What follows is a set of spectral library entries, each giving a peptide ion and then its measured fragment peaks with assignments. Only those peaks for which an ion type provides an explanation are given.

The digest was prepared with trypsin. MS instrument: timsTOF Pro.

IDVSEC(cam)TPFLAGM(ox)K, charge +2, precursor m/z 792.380
229.115: 12 b2
351.167: 14 y3
415.216: 10 b4
422.205: 15 y4
535.290: 23 y5
544.260: 6 b5
585.268: 10 y10^2
669.319: 7 y12-H2O^2
676.300: 10 a6
704.294: 8 b6
715.411: 49 y7-CH4SO
779.410: 100 y7
816.464: 7 y8-CH4SO
880.461: 28 y8
976.491: 9 y9-CH4SO
1040.487: 51 y9
1169.531: 8 y10
1170.530: 9 y10 isotope
1238.560: 8 y11-H2O
1583.741: 37 prec
Match probability: 99%

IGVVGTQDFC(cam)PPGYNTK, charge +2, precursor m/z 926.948
270.179: 3 b3
313.183: 2 GVVG internal
341.255: 6 a4
362.200: 7 y3
369.251: 5 b4
527.317: 5 b6
582.283: 4 y5
637.367: 5 b7-H2O
655.375: 4 b7
663.788: 3 y11^2
679.338: 14 y6
733.820: 3 y13-H2O^2
742.823: 3 y13^2
752.392: 2 b8-H2O
758.385: 3 y7-H2O
770.409: 2 b8
776.391: 81 y7
783.347: 4 y14-H2O^2
917.471: 4 b9
936.420: 10 y8
1059.486: 2 b10-H2O
1077.498: 19 b10
1083.496: 8 y9
1198.512: 13 y10
1326.571: 3 y11
1427.617: 2 y12
1484.645: 17 y13
1566.705: 9 y14-NH3
1583.714: 23 y14
1682.785: 6 y15
1721.785: 3 y16-H2O
1852.885: 100 prec
Match probability: 99%

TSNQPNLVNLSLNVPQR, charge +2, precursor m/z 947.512
243.107: 2 NQ internal
303.128: 2 b3
325.187: 1 PNL internal
330.138: 1 SNQ internal
400.228: 36 y3
403.192: 2 a4
413.176: 2 b4-H2O
414.160: 2 b4-NH3
424.253: 2 PNLV internal
431.188: 18 b4
499.296: 7 y4
528.241: 2 b5
613.340: 11 y5
625.255: 2 b6-NH3
642.283: 3 b6
651.379: 2 PNLVNL internal
726.424: 9 y6
727.370: 3 a7
732.419: 21 y13^2
755.366: 10 b7
787.441: 2 y14-H2O^2
813.455: 24 y7
854.434: 13 b8
926.540: 9 y8
938.505: 3 prec-H2O^2
951.451: 1 b9-NH3
968.477: 2 b9
1040.583: 31 y9
1064.536: 3 b10-NH3
1081.563: 6 b10
1139.651: 16 y10
1168.593: 2 b11
1252.729: 4 y11
1263.666: 1 b12-H2O
1281.678: 1 b12
1366.778: 2 y12
1395.715: 1 b13
1446.802: 3 y13-NH3
1463.830: 52 y13
1477.771: 2 b14-NH3
1494.792: 6 b14
1573.875: 5 y14-H2O
1591.886: 9 y14
1688.907: 2 y15-NH3
1705.928: 4 y15
1792.957: 2 y16
1894.010: 100 prec
Match probability: 99%